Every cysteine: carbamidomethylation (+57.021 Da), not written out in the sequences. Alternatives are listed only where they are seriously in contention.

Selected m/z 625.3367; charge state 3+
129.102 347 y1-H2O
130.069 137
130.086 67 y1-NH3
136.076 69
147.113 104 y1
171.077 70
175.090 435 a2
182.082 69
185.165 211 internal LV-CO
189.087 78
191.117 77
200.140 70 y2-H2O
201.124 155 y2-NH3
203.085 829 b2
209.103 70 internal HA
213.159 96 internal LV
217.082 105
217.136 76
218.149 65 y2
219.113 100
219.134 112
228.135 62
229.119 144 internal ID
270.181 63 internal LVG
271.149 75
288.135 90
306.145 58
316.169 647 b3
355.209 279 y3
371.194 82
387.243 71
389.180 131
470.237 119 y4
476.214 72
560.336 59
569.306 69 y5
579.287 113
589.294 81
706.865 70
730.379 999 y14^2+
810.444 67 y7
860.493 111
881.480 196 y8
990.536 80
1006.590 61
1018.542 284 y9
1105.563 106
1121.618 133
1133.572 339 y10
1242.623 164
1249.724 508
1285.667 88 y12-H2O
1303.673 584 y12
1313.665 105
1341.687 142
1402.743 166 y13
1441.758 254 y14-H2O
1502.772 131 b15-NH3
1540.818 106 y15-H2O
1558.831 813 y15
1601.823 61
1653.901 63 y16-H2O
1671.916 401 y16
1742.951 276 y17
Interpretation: MALVGVGIDHAQLVDHAK
Conf.: 99%
Modified residues: none
Formula: C82H136N24O24S
Mass error: +0.1 ppm
Matched intensity: 72%
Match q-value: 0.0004
Protein's organism: Nematostella vectensis
Neutral mass: 1872.988 Da

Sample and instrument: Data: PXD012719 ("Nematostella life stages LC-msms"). Sample origin: Nematostella vectensis. Digestion protease: trypsin. The instrument was Q Exactive. Where isotope peaks gave a fragment's charge, it was converted to its singly charged m/z.